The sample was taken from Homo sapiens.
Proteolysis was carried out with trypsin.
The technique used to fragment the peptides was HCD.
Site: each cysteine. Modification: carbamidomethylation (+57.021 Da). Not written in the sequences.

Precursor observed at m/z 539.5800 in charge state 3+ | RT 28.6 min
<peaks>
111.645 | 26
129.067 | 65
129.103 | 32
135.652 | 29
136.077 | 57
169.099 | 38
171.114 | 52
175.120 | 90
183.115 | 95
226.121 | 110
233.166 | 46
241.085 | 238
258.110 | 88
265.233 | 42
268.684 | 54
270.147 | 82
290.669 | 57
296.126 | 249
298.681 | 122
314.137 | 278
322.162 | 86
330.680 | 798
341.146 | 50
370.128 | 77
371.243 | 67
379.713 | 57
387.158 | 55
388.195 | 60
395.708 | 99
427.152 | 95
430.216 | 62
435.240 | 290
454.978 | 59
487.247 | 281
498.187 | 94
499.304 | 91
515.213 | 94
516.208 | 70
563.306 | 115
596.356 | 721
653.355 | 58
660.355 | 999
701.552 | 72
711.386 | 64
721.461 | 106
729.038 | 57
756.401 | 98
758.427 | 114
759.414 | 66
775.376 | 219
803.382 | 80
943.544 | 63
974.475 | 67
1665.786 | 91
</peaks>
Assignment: GAQEEEPTDPQLM(ox)R (prob. 90%)
Modifications: oxidation on M13 | Molecular formula: C65H105N19O27S | Monoisotopic mass: 1615.7148 Da | Precursor error: +2.1 ppm | Share of listed intensity explained: 69% | Bonds covered: 8 of 13 | Source protein: Pre-B-cell leukemia transcription factor 1 (PBX1, P40424) | Location: 94-107 | Protein's organism: Homo sapiens | Precursor neutral mass: 1615.718 Da
Ion assignments: 660.36: y_5; 330.68: y_5^2; 596.36: y_5-CH4SO; 435.24: y_3; 487.25: y_8^2; 314.14: internal PTD; 296.13: internal PTD-H2O; 775.38: y_6; 298.68: y_5-CH4SO^2; 563.31: y_4; 226.12: internal PQ; 498.19: b_5-NH3; 515.21: b_5; 499.30: y_4-CH4SO; 175.12: y_1; 258.11: internal QE; 322.16: y_5-NH3^2; 371.24: y_3-CH4SO; 129.07: b_2; 711.39: y_6-CH4SO; 388.20: y_6^2; 341.15: internal DPQ